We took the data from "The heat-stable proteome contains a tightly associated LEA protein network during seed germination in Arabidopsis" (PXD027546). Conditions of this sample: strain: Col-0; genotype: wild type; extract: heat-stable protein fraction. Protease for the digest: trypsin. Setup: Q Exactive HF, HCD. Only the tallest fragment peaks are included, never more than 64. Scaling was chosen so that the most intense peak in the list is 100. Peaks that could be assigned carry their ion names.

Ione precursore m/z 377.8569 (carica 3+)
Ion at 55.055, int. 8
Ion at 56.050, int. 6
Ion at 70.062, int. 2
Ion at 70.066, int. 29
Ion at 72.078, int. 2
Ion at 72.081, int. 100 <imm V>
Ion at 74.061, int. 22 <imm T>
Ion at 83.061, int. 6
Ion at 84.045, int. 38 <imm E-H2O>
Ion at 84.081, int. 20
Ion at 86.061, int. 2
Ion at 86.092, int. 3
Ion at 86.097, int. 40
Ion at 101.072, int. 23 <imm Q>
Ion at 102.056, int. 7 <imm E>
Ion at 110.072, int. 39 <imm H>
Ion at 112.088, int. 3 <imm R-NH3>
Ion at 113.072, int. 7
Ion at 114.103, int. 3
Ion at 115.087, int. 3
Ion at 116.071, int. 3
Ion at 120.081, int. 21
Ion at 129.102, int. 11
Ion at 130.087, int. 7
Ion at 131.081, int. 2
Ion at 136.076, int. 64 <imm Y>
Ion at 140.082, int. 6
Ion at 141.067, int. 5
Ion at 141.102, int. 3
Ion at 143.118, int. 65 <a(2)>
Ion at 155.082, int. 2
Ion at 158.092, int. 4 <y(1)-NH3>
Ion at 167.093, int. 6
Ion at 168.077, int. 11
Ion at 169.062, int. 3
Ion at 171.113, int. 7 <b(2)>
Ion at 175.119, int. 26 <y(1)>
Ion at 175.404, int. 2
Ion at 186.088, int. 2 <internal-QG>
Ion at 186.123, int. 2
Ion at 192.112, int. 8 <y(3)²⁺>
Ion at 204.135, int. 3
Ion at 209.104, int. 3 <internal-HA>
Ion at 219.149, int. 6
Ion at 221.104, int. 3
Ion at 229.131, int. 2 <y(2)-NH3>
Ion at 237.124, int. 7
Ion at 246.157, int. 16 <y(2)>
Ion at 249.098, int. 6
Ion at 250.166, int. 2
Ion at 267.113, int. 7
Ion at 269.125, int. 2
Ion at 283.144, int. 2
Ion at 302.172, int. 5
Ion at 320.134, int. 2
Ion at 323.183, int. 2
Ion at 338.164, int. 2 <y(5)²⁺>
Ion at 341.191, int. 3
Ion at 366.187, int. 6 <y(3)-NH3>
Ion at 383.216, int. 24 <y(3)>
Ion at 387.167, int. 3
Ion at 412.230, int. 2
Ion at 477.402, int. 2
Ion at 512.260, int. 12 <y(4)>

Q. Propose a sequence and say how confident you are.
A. AVQGTYEHAR
How sure: fairly high

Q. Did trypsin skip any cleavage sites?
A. Missed sites: 0.

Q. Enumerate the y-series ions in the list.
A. y1, y2, y3, y4 and y5.

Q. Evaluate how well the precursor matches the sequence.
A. By calculation the m/z is 377.8562, which means an error of +1.8 ppm.

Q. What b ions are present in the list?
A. b2.